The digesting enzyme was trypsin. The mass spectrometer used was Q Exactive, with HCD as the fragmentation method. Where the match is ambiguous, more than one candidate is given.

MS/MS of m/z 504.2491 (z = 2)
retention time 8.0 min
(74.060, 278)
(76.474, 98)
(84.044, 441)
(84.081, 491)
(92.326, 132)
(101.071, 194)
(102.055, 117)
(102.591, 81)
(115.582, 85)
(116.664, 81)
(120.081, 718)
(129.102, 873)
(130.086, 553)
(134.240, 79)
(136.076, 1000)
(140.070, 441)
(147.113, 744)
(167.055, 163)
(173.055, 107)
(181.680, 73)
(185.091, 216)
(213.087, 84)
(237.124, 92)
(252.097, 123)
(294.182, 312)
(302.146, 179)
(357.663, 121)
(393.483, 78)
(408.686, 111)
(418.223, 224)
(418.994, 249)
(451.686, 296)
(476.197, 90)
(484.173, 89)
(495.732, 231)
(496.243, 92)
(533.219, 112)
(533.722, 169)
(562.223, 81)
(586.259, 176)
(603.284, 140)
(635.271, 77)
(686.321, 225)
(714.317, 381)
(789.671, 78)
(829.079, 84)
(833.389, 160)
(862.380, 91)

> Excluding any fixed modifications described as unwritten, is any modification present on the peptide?
The answer is no.

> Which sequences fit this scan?
GDREQQFK
Confidence: good

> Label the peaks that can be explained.
147.113 = y1, 294.182 = y2, 418.223 = y6 2+, 173.055 = b2, 586.259 = b5, 714.317 = b6, 357.663 = b6 2+, 129.102 = y1-H2O, 130.086 = y1-NH3, 686.321 = a6, 495.732 = p-NH3 2+, 84.044 = immonium E-H2O, 84.081 = immonium K-NH3, 101.071 = immonium Q, 102.055 = immonium E, 120.081 = immonium F